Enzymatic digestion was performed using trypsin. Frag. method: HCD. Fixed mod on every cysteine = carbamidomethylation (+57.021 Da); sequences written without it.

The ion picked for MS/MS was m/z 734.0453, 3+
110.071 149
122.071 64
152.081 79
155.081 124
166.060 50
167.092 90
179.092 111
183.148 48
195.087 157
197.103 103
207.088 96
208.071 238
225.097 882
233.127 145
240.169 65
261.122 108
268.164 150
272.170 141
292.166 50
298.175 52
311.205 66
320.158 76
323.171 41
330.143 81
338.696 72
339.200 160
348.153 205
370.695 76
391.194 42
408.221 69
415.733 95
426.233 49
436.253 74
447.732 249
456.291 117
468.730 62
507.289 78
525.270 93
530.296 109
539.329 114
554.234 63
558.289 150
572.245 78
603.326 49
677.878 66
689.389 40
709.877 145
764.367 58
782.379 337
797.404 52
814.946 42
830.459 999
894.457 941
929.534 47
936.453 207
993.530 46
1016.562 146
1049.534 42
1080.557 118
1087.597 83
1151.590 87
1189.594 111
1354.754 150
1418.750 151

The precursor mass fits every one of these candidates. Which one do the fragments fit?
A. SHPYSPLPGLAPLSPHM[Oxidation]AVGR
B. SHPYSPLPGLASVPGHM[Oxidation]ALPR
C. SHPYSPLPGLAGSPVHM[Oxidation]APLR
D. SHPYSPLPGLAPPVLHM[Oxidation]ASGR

The answer is B. Per candidate, the matched b and y ions number 12 for A, 20 for B, 15 for C and 12 for D.

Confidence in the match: confident, 99%
Matched peaks: 272.17 y2, 456.29 y4, 603.33 y5, 370.70 y6(2+), 797.40 y7, 894.46 y8, 447.73 y8(2+), 993.53 y9, 1080.56 y10, 1151.59 y11, 1418.75 y14, 709.88 y14(2+), 814.95 y16(2+), 225.10 b2, 572.25 b5, 782.38 b7, 936.45 b9, 468.73 b9(2+), 1049.53 b10, 525.27 b10(2+), 539.33 y5-64, 338.70 y6-64(2+), 830.46 y8-64, 415.73 y8-64(2+), 1016.56 y10-64, 1087.60 y11-64, 1354.75 y14-64, 677.88 y14-64(2+), 207.09 b2-18, 554.23 b5-18, 764.37 b7-18, 1189.59 b12-18, 197.10 a2, 155.08 internal PG, 167.09 internal GH-28, 195.09 internal GH, 233.13 internal PY-28, 261.12 internal PY, 268.16 internal LPG, 298.18 internal SPL, 330.14 internal PYS-18, 339.20 internal PGLA, 348.15 internal PYS, 426.23 internal PGLAS, 558.29 internal PYSPL, 110.07 imm. H